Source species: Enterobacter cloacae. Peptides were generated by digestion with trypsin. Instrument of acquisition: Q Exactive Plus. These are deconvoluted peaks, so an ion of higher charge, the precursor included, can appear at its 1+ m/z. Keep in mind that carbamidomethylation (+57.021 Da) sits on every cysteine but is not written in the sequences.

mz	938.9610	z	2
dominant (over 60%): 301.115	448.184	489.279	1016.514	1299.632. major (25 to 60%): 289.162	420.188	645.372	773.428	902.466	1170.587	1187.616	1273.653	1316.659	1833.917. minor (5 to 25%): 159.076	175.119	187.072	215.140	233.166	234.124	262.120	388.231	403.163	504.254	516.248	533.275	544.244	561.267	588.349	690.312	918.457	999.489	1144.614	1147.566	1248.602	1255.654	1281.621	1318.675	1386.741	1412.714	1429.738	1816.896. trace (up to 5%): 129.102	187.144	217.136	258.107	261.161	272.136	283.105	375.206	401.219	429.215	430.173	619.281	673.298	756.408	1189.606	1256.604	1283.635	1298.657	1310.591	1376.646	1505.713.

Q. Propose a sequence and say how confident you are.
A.
1. DANFIEK[Carbamyl]NEQGVTVNR - 0.90

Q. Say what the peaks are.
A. {"a_2": 159.076, "y_1": 175.119, "b_2": 187.072, "int. FI-CO": 233.166, "int. NF-CO": 234.124, "int. EQ": 258.107, "int. FI": 261.161, "int. NF": 262.120, "y_2-NH3": 272.136, "b_3-H2O": 283.105, "y_2": 289.162, "b_3": 301.115, "int. NFI": 375.206, "y_3": 388.231, "a_4": 420.188, "b_4-H2O": 430.173, "b_4": 448.184, "y_4": 489.279, "int. NFIE": 504.254, "a_5": 533.275, "b_5-NH3": 544.244, "b_5": 561.267, "y_5": 588.349, "y_6": 645.372, "b_6": 690.312, "y_7-NH3": 756.408, "y_7": 773.428, "y_8": 902.466, "y_9-NH3": 999.489, "y_9": 1016.514, "y_10-NH3": 1170.587, "y_10": 1187.616, "y_11-H2O": 1298.657, "y_11-NH3": 1299.632, "y_11": 1316.659, "y_12-NH3": 1412.714, "y_12": 1429.738}

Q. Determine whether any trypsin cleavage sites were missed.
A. No missed sites.

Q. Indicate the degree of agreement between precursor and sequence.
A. The deviation from the calculated m/z of 938.9610 is 0.0 ppm.